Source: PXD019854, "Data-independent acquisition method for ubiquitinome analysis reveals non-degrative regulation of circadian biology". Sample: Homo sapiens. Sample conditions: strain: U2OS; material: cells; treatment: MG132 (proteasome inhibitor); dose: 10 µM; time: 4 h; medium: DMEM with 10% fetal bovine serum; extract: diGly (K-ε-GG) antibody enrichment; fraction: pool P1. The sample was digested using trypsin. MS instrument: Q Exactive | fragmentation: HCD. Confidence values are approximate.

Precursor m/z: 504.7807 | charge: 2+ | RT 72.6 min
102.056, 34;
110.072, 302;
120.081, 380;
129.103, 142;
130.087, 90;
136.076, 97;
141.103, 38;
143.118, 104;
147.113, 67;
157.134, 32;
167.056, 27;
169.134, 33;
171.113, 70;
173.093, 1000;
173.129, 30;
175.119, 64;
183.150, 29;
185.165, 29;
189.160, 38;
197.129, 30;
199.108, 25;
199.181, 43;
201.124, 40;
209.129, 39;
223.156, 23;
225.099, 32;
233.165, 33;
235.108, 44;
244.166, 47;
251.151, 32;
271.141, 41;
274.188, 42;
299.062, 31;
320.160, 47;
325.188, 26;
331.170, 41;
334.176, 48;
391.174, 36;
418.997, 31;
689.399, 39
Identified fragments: {"173.093": "y2 +PG", "320.160": "y3 +F", "689.399": "b5", "235.108": "internal-SF", "334.176": "internal-SFV", "120.081": "immonium F"}
Best hit: LK(+114.04)SFVFPG
Confidence: 0.85
Also possible: something else 0.15
Modifications: a diglycine remnant of ubiquitin on K2
Intensity explained: 46%
Bonds covered: 2 of 7
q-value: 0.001